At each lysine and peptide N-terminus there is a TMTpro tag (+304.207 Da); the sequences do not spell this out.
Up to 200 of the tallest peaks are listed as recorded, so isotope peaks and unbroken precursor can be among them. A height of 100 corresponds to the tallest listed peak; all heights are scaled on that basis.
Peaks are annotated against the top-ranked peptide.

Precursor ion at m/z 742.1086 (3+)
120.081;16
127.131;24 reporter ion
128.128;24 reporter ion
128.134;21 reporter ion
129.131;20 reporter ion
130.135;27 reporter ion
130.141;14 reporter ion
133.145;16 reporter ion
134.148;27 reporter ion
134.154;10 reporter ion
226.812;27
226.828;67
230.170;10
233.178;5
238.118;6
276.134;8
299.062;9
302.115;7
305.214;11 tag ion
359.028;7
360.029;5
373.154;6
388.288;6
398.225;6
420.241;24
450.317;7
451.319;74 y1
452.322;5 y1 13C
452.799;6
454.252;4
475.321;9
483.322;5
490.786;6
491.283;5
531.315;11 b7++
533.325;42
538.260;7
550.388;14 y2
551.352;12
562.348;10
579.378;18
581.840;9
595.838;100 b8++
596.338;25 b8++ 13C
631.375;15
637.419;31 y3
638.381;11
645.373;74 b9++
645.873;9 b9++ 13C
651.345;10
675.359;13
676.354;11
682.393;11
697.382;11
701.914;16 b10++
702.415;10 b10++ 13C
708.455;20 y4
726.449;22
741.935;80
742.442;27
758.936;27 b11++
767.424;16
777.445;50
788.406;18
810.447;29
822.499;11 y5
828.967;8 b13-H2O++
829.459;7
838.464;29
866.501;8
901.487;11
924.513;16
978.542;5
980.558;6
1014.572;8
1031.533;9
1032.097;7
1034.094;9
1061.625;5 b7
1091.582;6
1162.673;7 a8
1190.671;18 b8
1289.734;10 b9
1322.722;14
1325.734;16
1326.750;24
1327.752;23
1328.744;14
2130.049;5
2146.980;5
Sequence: RGVTTIEEVLNASVK
Estimated confidence: 99%
Competing matches: none
Mods: only the fixed ones
Elemental formula: C85[13C]14H172N22[15N]4O30
Mass error: -2.0 ppm
Share of listed intensity explained: 43%
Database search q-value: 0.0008
Species: Bdellovibrio bacteriovorus

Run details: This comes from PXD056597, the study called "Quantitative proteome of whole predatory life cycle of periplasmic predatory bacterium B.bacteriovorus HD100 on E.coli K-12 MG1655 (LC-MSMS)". The sample material stems from Bdellovibrio bacteriovorus HD100. Conditions of this sample: strain: HD100 and K-12 MG1655; material: cell pellet; genotype: wild type; medium: Ca/HEPES buffer. Enzyme used for proteolysis: trypsin. Instrument | Orbitrap Fusion Lumos.